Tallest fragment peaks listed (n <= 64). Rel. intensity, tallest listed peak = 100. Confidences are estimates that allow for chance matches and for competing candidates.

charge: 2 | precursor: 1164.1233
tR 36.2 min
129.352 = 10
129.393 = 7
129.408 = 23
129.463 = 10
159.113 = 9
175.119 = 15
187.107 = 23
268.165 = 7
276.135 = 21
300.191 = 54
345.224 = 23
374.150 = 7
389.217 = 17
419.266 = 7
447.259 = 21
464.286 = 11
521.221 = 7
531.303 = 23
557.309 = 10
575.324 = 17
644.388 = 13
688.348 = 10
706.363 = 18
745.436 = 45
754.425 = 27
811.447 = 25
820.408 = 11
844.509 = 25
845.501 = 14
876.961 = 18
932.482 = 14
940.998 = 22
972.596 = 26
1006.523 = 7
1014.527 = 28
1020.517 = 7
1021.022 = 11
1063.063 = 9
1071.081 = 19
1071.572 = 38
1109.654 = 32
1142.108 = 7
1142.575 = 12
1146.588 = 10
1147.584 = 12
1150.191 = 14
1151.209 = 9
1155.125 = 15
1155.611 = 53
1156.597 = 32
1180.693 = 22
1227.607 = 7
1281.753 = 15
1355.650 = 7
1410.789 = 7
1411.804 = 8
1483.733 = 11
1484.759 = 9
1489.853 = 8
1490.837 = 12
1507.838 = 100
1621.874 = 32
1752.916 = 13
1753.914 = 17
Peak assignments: a2 = 159.113 | y1 = 175.119 | b2 = 187.107 | int(FQ) = 276.135 | b3 = 300.191 | y3 = 345.224 | int(QMN) = 374.150 | int(LFQ) = 389.217 | a4 = 419.266 | b4 = 447.259 | int(FQMN) = 521.221 | y4 = 531.303 | b5-H2O = 557.309 | b5 = 575.324 | y5 = 644.388 | b6-H2O = 688.348 | b6 = 706.363 | y6 = 745.436 | y13²⁺ = 754.425 | y14²⁺ = 811.447 | b7 = 820.408 | y7 = 844.509 | y15²⁺ = 876.961 | y16-NH3²⁺ = 932.482 | y16²⁺ = 940.998 | y8 = 972.596 | y17²⁺ = 1014.527 | b18²⁺ = 1020.517 | b18²⁺ isotope = 1021.022 | y18²⁺ = 1071.081 | y9 = 1109.654 | parent-H2O²⁺ = 1155.125 | parent-NH3²⁺ = 1155.611 | y10 = 1180.693 | y11 = 1281.753 | b12 = 1355.650 | y12 = 1410.789 | y12 isotope = 1411.804 | b13 = 1483.733 | y13-H2O = 1489.853 | y13-NH3 = 1490.837 | y13 = 1507.838 | y14 = 1621.874 | y15 = 1752.916 | y15 isotope = 1753.914
Best candidate: SVLFQMNPETAHKVTLWGLR 0.99
Mods: none | Elemental formula: C106H167N29O28S | Calculated monoisotopic mass: 2326.2256 Da | Share of listed intensity explained: 79% | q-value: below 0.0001 | Protein match: Dihydroorotate dehydrogenase (quinone) (pyrD, B2UNA2) | Protein's organism: Akkermansia muciniphila

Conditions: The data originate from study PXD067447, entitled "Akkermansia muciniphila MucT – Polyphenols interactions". Sample organism: Akkermansia muciniphila ATCC BAA-835. Experimental condition: strain: MucT (ATCC BAA-835); material: cells; medium: basal medium; treatment: vehicle control; time: 12 h. For digestion, trypsin was used. Note that the data were acquired on Orbitrap Exploris 480 with HCD fragmentation.